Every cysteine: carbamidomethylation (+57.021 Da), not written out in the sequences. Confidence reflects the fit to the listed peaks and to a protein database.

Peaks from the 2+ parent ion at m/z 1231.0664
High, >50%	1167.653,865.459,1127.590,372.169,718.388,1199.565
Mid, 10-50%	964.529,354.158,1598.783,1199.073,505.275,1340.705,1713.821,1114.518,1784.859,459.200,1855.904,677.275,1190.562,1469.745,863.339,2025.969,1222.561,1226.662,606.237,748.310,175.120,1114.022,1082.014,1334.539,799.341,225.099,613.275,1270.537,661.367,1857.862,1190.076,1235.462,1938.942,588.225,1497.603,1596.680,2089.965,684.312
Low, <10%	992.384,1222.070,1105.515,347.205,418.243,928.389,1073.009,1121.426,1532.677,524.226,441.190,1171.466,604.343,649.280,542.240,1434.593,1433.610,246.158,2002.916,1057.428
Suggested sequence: SFHSM[+15.9949]AADEENVYVFGGVSATAR, probability 0.99
Chemical formula: C106H157N29O37S; Monoisotopic mass: 2460.1016 Da; Explained intensity: 87%; Bonds covered: 21 of 22; Neutral mass: 2460.118 Da
Labelled peaks:
| m/z | ion |
|---|---|
| 865.46 | y9 |
| 1127.59 | y11 |
| 372.17 | b3 |
| 718.39 | y8 |
| 1199.57 | precursor-CH4SO²⁺+i |
| 964.53 | y10 |
| 354.16 | b3-H2O |
| 1598.78 | y15 |
| 1199.07 | precursor-CH4SO²⁺ |
| 505.28 | y5 |
| 1340.71 | y13 |
| 1713.82 | y16 |
| 1114.52 | y21²⁺+i |
| 1784.86 | y17 |
| 459.20 | b4 |
| 1855.90 | y18 |
| 677.28 | b6 |
| 1469.75 | y14 |
| 863.34 | b8 |
| 2025.97 | y20-CH4SO |
| 1222.56 | precursor-NH3²⁺ |
| 1226.66 | y12 |
| 606.24 | b5 |
| 748.31 | b7 |
| 175.12 | y1 |
| 1114.02 | y21²⁺ |
| 1082.01 | y21-CH4SO²⁺ |
| 1334.54 | b12 |
| 799.34 | b8-CH4SO |
| 225.10 | HS internal |
| 613.28 | b6-CH4SO |
| 1270.54 | b12-CH4SO |
| 661.37 | y7 |
| 1235.46 | b11 |
| 1938.94 | y19-CH4SO |
| 588.23 | b5-H2O |
| 1497.60 | b13 |
| 1596.68 | b14 |
| 2089.97 | y20 |
| 684.31 | b7-CH4SO |
| 992.38 | b9 |
| 1222.07 | precursor-H2O²⁺ |
| 347.21 | y3 |
| 418.24 | y4 |
| 928.39 | b9-CH4SO |
| 1121.43 | b10 |
| 1532.68 | b14-CH4SO |
| 441.19 | b4-H2O |
| 1171.47 | b11-CH4SO |
| 604.34 | y6 |
| 649.28 | a6 |
| 542.24 | b5-CH4SO |
| 1433.61 | b13-CH4SO |
| 246.16 | y2 |
| 2002.92 | y19 |
| 1057.43 | b10-CH4SO |

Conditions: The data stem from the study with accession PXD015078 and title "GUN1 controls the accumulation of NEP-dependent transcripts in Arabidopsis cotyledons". Source organism: Arabidopsis thaliana. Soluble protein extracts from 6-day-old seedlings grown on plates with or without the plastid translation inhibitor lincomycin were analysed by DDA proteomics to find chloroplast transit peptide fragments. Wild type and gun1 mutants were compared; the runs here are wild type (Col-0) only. Digestion: trypsin. Measured on Q Exactive.